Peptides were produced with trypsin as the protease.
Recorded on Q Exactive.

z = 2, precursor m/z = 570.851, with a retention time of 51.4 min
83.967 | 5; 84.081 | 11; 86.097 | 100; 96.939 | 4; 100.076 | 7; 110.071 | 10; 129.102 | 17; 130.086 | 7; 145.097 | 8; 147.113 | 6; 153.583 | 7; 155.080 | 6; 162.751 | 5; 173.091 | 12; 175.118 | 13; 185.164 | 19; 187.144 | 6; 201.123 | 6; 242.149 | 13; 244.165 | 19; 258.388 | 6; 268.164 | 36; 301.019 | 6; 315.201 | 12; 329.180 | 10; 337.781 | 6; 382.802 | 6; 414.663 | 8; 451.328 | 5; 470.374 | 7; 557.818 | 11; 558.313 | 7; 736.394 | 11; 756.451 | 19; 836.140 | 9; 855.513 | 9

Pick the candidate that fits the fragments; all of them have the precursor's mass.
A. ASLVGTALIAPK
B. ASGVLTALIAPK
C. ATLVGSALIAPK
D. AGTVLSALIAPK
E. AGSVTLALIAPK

Candidate C, ATLVGSALIAPK. For the b and y ions, the match counts are 3 for A, 3 for B, 6 for C, 4 for D and 3 for E.

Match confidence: 99%
Peak assignments: 147.113 (y1+) | 244.165 (y2+) | 315.201 (y3+) | 756.451 (y8+) | 855.513 (y9+) | 173.091 (b2+) | 129.102 (y1-H2O+) | 130.086 (y1-NH3+) | 155.080 (b2-H2O+) | 268.164 (b3-H2O+) | 145.097 (a2+) | 329.180 (internal GSAL) | 84.081 (Imm-K-NH3) | 86.097 (Imm-L/I)